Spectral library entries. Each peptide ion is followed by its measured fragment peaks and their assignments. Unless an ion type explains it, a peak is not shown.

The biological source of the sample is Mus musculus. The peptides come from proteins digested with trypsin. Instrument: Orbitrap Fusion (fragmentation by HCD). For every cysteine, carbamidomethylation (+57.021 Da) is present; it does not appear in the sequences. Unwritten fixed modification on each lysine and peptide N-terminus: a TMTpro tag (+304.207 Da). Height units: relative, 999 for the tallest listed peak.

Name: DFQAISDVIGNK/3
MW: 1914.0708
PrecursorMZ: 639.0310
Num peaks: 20
120.081 144 Imm-F
298.140 27 int ISD-H2O
302.135 28 int SDV
305.215 123 whole tag
316.151 41 int ISD
420.243 159 b1
451.322 222 y1
565.366 158 y2
567.312 154 b2
605.360 74 y3-NH3
622.387 634 y3
667.375 39 a3
695.371 431 b3
735.472 169 y4
738.412 85 a4
749.386 45 b4-NH3
766.408 999 b4
879.491 107 b5
1081.553 393 b7
1180.619 56 b8
ID confidence: 0.99

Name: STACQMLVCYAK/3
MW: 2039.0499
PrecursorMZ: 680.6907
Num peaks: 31
101.071 104 Imm-Q
104.053 198 Imm-M
136.076 158 Imm-Y
232.112 48 int QM-CO
260.107 89 int QM
289.097 259 int CQ
296.107 192 int CY-CO
305.215 162 whole tag
324.101 48 int CY
392.247 79 b1
395.139 51 int CYA
451.321 829 y1
475.285 45 b2-H2O
493.296 191 b2
522.359 762 y2
536.338 52 a3
546.323 49 b3-H2O
564.333 822 b3
685.422 454 y3
696.368 49 a4
724.364 350 b4
824.428 85 a5
845.453 538 y4
852.422 999 b5
944.521 226 y5
955.468 82 a6
983.462 610 b6
1057.609 45 y6
1068.559 45 a7
1096.546 229 b7
1195.614 77 b8
ID confidence: 0.99

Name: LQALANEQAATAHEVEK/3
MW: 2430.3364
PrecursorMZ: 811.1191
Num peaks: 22
110.072 457 Imm-H
244.130 149 int AAT
267.110 177 int HE
305.216 286 whole tag
418.300 442 b1
451.322 712 y1
473.273 303 y5^2
546.360 401 b2
580.365 597 y2
617.398 671 b3
630.348 174 y9^2
679.433 672 y3
730.481 999 b4
801.518 687 b5
805.450 241 prec-NH3^3
808.477 581 y4
915.559 362 b6
945.535 657 y5
1016.576 223 y6
1044.610 412 b7
1172.657 220 b8
1397.786 298 b11-H2O
ID confidence: 0.99

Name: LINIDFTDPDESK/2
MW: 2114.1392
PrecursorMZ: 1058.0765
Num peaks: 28
120.081 54 Imm-F
305.216 248 whole tag
342.129 47 int PDE
390.305 217 a1
418.301 641 b1
451.322 243 y1
503.390 45 a2
531.385 272 b2
538.354 174 y2
617.433 36 a3
645.428 424 b3
649.389 37 y3-H2O
667.397 266 y3
730.516 83 a4
758.511 160 b4
861.470 68 y5-H2O
873.539 303 b5
879.477 999 y5
992.619 45 a6
994.506 95 y6
1020.607 92 b6
1049.071 92 prec-H2O^2
1095.548 65 y7
1121.662 48 b7
1236.680 385 b8
1242.624 179 y8
1357.648 148 y9
1584.771 83 y11
ID confidence: 0.99

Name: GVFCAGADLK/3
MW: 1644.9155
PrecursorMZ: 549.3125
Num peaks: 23
120.081 418 Imm-F
232.075 71 int CA
244.093 108 int GAD
289.097 86 int CAG
305.215 117 whole tag
315.130 62 int AGAD
362.237 154 b1
433.311 67 a2
451.321 999 y1
461.306 734 b2
564.406 352 y2
580.379 60 a3
608.375 612 b3
679.433 317 y3
740.412 89 a4
750.472 60 y4
768.405 258 b4
807.491 160 y5
811.445 60 a5
839.439 66 b5
896.461 104 b6
967.509 61 b7
1082.526 108 b8
ID confidence: 0.99